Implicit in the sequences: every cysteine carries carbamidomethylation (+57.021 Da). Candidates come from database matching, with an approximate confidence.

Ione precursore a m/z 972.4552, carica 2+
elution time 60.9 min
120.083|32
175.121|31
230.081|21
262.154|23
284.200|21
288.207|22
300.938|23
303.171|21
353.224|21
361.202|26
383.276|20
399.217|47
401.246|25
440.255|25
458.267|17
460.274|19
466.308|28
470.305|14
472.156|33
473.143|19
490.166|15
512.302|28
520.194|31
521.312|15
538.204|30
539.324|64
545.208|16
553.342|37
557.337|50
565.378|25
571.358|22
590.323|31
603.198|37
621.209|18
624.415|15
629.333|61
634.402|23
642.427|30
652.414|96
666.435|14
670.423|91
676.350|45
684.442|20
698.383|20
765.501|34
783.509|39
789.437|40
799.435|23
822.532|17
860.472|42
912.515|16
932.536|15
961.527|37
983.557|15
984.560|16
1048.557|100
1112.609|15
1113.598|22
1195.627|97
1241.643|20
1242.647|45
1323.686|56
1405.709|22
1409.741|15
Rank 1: EMDNMQFSTALSEVWR
Assignment confidence: good
Calculated monoisotopic mass: 1942.8553 Da
Share of listed intensity explained: 32%
Bonds covered: 11 of 15
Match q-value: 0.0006
Protein match: Methionine--tRNA ligase (metG, A0AAW8R6U2)
Species: Carnobacterium divergens
Precursor neutral mass: 1942.896 Da
Identified fragments:
y9: 1048.557
y10: 1195.627
y11: 1323.686
y5: 676.350
y7: 860.472
y6: 789.437
b5-H2O: 603.198
y8: 961.527
b4-H2O: 472.156
immonium F: 120.083
y1: 175.121
y2: 361.202
b4-NH3: 473.143
y3: 460.274
b5: 621.209
b4: 490.166

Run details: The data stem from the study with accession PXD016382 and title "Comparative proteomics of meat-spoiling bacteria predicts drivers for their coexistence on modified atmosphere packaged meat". The sample: material: bacterial cells; medium: meat simulation medium; time: exponential growth phase. Digestion: trypsin. Spectra were recorded on Q Exactive HF-X using HCD fragmentation.